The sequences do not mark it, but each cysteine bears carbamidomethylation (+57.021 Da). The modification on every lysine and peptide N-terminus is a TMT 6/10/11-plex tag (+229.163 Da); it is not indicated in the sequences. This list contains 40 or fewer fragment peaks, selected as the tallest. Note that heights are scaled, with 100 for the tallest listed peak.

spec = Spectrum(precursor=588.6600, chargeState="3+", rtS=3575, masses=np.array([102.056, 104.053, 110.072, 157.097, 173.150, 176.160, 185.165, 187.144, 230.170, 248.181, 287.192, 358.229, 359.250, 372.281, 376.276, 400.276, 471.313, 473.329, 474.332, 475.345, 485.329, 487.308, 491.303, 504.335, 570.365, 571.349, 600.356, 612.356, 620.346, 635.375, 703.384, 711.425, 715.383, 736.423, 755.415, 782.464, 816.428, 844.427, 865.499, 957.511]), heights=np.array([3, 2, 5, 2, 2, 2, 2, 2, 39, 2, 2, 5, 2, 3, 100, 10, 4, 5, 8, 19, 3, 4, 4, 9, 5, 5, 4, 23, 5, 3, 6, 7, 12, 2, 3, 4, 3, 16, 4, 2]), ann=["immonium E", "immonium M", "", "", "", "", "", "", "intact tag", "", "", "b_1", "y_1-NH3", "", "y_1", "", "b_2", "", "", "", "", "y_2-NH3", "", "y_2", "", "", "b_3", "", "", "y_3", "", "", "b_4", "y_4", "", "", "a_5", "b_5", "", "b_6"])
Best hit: QLEDELATMQK
Confidence: 99%
Modified residues: only the fixed ones
Monoisotopic mass: 1762.9541 Da
Bond coverage: 10 of 10
Source protein: Tropomyosin alpha-3 chain (Tpm3, P21107)
Location: 39-49
Precursor neutral mass: 1762.958 Da

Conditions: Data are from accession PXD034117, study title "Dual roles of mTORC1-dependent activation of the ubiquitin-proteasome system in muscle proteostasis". Taxonomy: Mus musculus. Sample details: material: skeletal muscle. The protein sample was treated with trypsin for digestion. Spectrometer: Q Exactive HF.